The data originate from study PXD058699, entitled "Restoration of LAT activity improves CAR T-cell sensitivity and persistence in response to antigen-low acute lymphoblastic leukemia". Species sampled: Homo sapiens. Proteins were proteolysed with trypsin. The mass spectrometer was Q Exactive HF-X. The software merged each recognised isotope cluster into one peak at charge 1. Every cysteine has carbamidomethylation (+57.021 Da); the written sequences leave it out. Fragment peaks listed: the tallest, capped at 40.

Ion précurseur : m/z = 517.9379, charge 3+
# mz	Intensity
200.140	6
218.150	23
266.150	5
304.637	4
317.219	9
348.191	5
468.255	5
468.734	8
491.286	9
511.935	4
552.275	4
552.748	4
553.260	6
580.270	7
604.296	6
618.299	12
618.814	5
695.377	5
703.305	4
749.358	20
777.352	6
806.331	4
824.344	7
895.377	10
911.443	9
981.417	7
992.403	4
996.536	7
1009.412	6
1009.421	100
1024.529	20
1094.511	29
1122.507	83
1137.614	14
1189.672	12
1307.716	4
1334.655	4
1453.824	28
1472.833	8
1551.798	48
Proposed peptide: RRS(+79.97)GASEANLIVAK
Estimated probability: 0.80
Not ruled out: RRSGAS(+79.97)EANLIVAK (confidence 0.15)
Species: Homo sapiens
Measured neutral mass: 1550.792 Da
Explained peaks, taking the likeliest candidate:
200.140 → y2-H2O+
218.150 → y2+
304.637 → b5++
317.219 → y3+
511.935 → precursor-H2O+++
552.748 → b10-H2O++
618.299 → b11++
806.331 → b7-H2O+
824.344 → b7+
895.377 → b8+
911.443 → b9-H3PO4+
992.403 → b9-NH3+
1009.421 → b9+
1024.529 → b10-H3PO4+
1094.511 → a10+
1122.507 → b10+
1137.614 → b11-H3PO4+
1307.716 → b13-H3PO4+
1334.655 → b12+
1551.798 → precursor+